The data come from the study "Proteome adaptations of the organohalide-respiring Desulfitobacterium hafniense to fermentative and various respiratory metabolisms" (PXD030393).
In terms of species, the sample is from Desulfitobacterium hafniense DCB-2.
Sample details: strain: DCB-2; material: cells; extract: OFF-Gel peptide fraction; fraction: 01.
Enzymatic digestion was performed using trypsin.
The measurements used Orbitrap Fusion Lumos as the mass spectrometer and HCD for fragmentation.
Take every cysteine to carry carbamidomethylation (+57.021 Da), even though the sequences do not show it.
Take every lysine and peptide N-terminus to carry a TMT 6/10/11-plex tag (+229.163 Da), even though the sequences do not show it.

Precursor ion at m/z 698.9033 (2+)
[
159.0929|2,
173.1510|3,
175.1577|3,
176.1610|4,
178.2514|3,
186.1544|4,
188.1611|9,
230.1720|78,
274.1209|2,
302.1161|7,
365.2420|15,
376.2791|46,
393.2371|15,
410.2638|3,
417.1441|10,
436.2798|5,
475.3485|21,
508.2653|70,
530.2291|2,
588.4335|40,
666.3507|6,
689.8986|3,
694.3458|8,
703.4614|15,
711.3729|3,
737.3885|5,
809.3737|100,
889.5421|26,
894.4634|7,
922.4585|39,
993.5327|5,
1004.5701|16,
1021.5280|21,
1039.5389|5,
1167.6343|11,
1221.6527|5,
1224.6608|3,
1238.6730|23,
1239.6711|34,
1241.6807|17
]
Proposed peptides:
#1 YDWDLVK, probability 0.99
Mods: only the fixed ones | Elemental formula: C61[13C]8H103N11[15N]2O17 | Calculated monoisotopic mass: 1395.7804 Da | Explained intensity: 80% | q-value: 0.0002 | Source protein: Catalase-peroxidase (katG, Q24YU1) | Location: 328-334 | Taxon: Desulfitobacterium hafniense | Precursor neutral mass: 1395.792 Da
Fragment matches: y1 at 376.2791; y2 at 475.3485; y3 at 588.4335; y4 at 703.4614; y5 at 889.5421; y6 at 1004.5701; b1 at 393.2371; b2 at 508.2653; b3 at 694.3458; b4 at 809.3737; b5 at 922.4585; b6 at 1021.5280; a1 at 365.2420; a3 at 666.3507; a5 at 894.4634; a6 at 993.5327; prec-H2O(2+) at 689.8986; int. DW-CO at 274.1209; int. DW at 302.1161; int. DWD at 417.1441; int. DWDL at 530.2291; imm. W at 159.0929; whole tag at 230.1720